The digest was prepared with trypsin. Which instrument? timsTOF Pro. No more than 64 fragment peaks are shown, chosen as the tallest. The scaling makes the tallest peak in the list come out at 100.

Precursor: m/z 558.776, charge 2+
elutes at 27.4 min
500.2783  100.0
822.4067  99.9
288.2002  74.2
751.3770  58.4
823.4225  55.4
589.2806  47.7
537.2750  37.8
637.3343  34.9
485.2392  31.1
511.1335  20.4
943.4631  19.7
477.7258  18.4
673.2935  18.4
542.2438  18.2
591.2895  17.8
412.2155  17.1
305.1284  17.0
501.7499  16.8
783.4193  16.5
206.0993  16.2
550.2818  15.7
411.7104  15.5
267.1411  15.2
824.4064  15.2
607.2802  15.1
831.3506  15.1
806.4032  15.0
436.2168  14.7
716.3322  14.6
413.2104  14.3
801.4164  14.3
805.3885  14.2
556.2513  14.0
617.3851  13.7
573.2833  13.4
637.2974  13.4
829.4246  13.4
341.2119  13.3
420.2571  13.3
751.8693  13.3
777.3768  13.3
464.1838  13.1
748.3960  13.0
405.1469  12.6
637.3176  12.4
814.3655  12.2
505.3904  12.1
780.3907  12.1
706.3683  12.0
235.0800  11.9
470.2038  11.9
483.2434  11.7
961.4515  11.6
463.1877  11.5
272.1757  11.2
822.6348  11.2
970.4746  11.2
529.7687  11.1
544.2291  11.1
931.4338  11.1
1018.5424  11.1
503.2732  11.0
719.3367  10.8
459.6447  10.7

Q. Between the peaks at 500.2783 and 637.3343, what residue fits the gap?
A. Subtraction gives 137.0560, which matches the residue mass of histidine (H) (137.0589).

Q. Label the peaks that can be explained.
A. y2 (288.2002) | y7++ (411.7104) | internal NHPD (464.1838) | y8++ (485.2392) | y4 (500.2783) | y5 (637.3343) | y6 (751.3770) | y7-NH3 (805.3885) | y7 (822.4067)

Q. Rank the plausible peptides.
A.
* FFANHPDLR (0.99)

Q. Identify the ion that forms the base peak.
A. Ion: y4. m/z: 500.2783. Corresponds to the last 4 residues (PDLR), charge 1+.

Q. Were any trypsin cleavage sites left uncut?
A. None were missed.

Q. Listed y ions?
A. y2, y4, y5, y6, y7 and y8.

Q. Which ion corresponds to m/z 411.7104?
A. The identity of the m/z 411.7104 peak is y7++: the last 7 residues (ANHPDLR), charge 2+.